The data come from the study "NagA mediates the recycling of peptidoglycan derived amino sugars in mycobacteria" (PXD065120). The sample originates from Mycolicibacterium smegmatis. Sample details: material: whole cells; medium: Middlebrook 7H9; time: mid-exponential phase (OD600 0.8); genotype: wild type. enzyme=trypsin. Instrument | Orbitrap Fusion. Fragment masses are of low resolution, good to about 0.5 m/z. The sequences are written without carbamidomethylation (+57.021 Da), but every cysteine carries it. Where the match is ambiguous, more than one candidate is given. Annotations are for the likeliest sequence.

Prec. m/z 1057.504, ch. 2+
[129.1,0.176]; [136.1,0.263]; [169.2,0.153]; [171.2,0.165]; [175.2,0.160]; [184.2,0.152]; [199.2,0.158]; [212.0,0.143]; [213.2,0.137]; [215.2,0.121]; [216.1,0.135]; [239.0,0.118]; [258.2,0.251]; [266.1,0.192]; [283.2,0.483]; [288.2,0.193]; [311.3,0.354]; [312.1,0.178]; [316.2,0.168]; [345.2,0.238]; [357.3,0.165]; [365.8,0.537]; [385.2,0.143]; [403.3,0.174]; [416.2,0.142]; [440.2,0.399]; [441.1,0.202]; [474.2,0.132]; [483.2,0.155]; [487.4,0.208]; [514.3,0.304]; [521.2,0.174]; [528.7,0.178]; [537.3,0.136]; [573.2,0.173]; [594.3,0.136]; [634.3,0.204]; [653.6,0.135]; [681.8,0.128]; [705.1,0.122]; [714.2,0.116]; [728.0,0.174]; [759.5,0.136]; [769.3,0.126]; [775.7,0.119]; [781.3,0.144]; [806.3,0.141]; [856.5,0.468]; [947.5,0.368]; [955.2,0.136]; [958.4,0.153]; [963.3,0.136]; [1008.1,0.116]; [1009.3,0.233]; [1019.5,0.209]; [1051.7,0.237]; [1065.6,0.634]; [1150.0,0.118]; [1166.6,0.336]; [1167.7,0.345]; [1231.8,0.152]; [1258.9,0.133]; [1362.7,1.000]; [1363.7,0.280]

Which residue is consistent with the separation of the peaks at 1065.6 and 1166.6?
The interval measures 101.0 and matches threonine (T), residue mass 101.0.

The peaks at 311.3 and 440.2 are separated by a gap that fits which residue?
The spacing comes out at 128.9. That corresponds to glutamate (E), residue mass 129.0.

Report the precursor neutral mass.
2112.993 Da, obtained as 2 × (m/z − 1.00728).

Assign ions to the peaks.
175.2 y1 | 345.2 y3 | 474.2 y4 | 781.3 y6 | 1065.6 y9 | 1166.6 y10 | 1362.7 y12 | 681.8 y12++ | 311.3 b2 | 440.2 b3 | 537.3 b4-NH3 | 283.2 a2 | 634.3 y5 or b5-NH3 | 1363.7 y12 isotope

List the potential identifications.
YFENPTPVTGQVFCEVAR
Match probability: 0.99

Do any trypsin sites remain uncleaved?
No, none.

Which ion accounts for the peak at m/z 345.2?
Ion y3 is the peak at m/z 345.2: the last 3 residues (VAR), charge 1+.

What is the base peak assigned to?
m/z 1362.7 = y12; the last 12 residues (PVTGQVFCEVAR), charge 1+.